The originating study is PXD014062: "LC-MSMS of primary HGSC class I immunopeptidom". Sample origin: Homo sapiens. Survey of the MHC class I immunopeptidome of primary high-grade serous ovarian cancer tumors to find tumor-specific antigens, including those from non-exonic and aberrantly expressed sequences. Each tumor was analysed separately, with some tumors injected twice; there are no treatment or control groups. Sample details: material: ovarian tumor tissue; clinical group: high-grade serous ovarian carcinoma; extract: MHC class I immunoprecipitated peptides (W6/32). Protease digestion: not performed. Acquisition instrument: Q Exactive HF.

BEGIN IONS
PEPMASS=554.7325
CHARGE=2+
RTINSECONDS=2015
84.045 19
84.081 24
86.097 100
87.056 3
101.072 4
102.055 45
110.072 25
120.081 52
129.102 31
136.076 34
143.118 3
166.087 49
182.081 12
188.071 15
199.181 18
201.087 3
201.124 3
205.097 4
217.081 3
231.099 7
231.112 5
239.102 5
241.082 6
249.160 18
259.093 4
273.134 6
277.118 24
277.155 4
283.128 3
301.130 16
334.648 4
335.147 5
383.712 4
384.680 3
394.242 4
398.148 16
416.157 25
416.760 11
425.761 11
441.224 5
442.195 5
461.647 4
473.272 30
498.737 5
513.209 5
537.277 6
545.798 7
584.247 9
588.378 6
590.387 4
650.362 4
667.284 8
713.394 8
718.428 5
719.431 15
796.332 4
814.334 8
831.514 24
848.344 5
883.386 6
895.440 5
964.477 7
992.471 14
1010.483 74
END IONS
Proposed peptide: HYDPATEEF, probability 99%
Formula: C50H65N11O18; Theoretical neutral mass: 1107.4509 Da; Mass error: -0.4 ppm; Bond coverage: 6 of 8; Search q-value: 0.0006; Protein: Peroxisomal acyl-coenzyme A oxidase 3 (ACOX3, O15254); Position in protein: 175-183; Protein's organism: Homo sapiens
Fragment assignments: 84.045 immonium E-H2O | 102.055 immonium E | 110.072 immonium H | 120.081 immonium F | 136.076 immonium Y | 166.087 y1 | 273.134 a2 | 277.118 y2-H2O | 301.130 b2 | 398.148 b3-H2O | 416.157 b3 | 513.209 b4 | 584.247 b5 | 667.284 b6-H2O | 796.332 b7-H2O | 814.334 b7